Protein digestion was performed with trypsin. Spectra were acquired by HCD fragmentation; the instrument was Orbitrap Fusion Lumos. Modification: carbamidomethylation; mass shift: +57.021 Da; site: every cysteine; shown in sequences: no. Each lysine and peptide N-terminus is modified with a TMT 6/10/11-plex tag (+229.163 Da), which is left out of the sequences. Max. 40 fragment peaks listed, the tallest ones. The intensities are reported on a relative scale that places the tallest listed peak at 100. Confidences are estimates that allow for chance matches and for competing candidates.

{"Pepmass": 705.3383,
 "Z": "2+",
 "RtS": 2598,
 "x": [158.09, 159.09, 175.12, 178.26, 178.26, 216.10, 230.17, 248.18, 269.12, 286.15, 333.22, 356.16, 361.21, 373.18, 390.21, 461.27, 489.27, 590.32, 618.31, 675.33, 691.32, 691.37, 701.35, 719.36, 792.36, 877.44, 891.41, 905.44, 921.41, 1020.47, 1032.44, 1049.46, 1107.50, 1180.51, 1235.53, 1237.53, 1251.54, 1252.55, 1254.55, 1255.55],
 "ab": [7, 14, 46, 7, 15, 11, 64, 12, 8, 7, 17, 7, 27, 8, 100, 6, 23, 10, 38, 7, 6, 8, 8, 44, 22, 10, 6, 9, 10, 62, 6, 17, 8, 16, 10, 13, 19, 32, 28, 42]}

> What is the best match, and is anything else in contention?
MQETWDSQR - 0.99

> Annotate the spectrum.
y1	175.12
y3	390.21
y5	691.32
y6	792.36
y7	921.41
y8	1049.46
b1	361.21
b2	489.27
b3	618.31
b4	719.36
b5	905.44
b6	1020.47
b7	1107.50
y1-17	158.09
y2-17	286.15
y3-17	373.18
y8-17	1032.44
b4-18	701.35
a1	333.22
a2	461.27
a3	590.32
a4	691.37
a5	877.44
internal-SQ	216.10
W immonium	159.09
tag ion	230.17

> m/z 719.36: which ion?
You are looking at b4 at m/z 719.36, which corresponds to the first 4 residues (MQET), charge 1+.

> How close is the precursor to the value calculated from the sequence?
Computed m/z 705.3377, giving +0.9 ppm error.

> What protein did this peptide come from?
Caspase-8 (Casp8, B2CMK5), residues 208 to 216.

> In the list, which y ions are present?
y1, y3, y5, y6, y7 and y8.